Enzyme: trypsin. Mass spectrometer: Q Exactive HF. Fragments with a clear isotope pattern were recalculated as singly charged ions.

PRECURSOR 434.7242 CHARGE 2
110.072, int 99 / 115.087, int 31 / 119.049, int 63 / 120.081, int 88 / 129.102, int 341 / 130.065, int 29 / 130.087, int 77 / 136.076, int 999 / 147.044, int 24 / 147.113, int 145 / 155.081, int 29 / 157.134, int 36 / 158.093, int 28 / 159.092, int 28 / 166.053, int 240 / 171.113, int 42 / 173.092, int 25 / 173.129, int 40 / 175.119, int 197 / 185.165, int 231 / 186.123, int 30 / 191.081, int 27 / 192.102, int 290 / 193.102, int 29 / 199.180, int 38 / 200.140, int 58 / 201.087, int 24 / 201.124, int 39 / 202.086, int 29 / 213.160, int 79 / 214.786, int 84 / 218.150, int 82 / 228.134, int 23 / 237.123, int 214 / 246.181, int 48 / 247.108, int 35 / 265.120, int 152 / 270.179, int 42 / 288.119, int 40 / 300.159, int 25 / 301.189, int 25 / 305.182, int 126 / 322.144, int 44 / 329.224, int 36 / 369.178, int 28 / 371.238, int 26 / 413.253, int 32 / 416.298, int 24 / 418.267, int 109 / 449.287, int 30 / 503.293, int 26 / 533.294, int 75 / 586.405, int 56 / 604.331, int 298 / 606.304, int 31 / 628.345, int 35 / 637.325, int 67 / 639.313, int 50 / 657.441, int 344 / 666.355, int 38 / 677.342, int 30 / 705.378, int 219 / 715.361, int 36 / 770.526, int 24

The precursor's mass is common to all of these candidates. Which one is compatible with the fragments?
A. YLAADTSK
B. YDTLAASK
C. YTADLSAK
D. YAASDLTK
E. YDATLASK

YTADLSAK, labeled C.

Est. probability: 99%
Ions assigned:
129.10,y1-H2O
130.09,y1-NH3
136.08,imm(Y)
147.11,y1
155.08,internal TA-H2O
173.09,internal TA
200.14,y2-H2O
201.12,y2-NH3
218.15,y2
237.12,a2
247.11,b2-H2O
265.12,b2
288.12,internal TAD
305.18,y3
418.27,y4
533.29,y5
604.33,y6
705.38,y7